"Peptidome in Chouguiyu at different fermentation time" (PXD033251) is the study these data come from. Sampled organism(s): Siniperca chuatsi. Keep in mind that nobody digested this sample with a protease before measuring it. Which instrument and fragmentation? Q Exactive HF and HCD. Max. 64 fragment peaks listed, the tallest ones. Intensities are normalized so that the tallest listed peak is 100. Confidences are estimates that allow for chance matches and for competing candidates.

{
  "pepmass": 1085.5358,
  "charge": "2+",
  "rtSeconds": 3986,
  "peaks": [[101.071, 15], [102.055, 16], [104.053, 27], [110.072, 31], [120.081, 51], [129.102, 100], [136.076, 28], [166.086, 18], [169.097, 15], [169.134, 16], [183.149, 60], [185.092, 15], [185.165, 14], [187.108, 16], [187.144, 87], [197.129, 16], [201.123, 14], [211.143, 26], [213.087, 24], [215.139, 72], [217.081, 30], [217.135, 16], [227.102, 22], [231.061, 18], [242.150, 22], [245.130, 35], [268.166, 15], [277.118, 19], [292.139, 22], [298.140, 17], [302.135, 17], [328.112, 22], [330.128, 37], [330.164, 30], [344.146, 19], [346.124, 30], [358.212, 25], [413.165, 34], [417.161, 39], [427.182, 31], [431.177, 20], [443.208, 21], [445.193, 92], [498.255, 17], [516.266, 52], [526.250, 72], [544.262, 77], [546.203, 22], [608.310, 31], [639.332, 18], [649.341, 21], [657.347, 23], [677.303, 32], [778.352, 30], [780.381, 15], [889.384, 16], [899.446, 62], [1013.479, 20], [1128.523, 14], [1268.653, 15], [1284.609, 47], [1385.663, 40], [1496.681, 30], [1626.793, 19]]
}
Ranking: {"TLDDVIQTGVDNPGHPFIMT": "firm"}
Formula: C95H148N24O32S | Calculated monoisotopic mass: 2169.0412 Da | Mass error: +7.3 ppm | Explained intensity: 59% | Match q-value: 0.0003 | Source protein: creatine kinase (C7ASM1) | Location: 52-71 | Precursor neutral mass: 2169.057 Da | Residues whose order the peaks leave open: T1-L2, G9-V10, P13-H15, P16-T20
Fragment matches: 101.071 imm Q; 102.055 y1-H2O; 104.053 imm M; 110.072 imm H; 120.081 imm F; 187.144 a2; 197.129 b2-H2O; 215.139 b2; 217.135 internal PF-CO; 231.061 internal DD; 242.150 internal IQ; 245.130 internal PF; 292.139 internal PGH; 330.128 internal DDV; 330.164 b3; 344.146 internal LDD; 358.212 internal PFI; 427.182 b4-H2O; 445.193 b4; 516.266 a5; 526.250 b5-H2O; 544.262 b5; 608.310 y5; 639.332 b6-H2O; 657.347 b6; 899.446 y8; 1013.479 y9; 1128.523 y10; 1284.609 y12; 1385.663 y13; 1496.681 y14-NH3; 1626.793 y15